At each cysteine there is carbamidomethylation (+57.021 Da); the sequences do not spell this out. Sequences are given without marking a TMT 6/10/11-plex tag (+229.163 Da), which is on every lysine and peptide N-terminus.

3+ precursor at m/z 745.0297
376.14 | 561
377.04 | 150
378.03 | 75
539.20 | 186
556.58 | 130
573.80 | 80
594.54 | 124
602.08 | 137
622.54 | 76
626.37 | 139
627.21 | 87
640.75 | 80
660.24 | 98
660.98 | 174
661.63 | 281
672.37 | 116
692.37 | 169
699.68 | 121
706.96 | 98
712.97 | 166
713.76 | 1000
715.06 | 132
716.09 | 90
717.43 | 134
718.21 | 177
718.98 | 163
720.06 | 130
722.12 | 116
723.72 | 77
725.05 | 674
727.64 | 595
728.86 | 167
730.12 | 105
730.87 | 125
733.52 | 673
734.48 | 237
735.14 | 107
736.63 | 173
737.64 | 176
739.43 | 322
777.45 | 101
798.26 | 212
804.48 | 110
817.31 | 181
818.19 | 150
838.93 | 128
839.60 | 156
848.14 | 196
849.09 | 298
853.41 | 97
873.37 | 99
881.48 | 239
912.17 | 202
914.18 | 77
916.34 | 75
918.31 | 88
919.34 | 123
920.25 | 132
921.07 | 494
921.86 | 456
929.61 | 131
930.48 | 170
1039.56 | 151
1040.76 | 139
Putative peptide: GLGQMTTN[Deamidated]ADTDGDSYK
Confidence: 45%
Competing matches: GLGQ[Deamidated]MTTNADTDGDSYK - 25%
The site of the modification is ambiguous.
Ions assigned for the leading candidate: y1 (376.14) | y2 (539.20) | y3 (626.37) | y5 (798.26) | b6 (817.31) | b7 (918.31) | b11^2+ (660.98) | b12^2+ (718.21) | b14^2+ (804.48) | b16^2+ (929.61) | y1 iso1 (377.04)

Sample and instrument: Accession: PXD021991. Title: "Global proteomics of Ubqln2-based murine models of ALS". Species listed for the study: Homo sapiens and Mus musculus. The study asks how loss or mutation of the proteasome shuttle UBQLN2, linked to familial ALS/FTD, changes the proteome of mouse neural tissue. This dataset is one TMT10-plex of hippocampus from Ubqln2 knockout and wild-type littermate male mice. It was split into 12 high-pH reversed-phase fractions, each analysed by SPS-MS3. Sample details: material: hippocampus; tmt channels: Ubqln2 knockout and wild type littermates mixed; method: TMT10-plex SPS-MS3, Orbitrap Fusion; fraction: 11. Protease used: trypsin. Fragmentation was carried out by CID. Fragment tolerance: 0.5 m/z.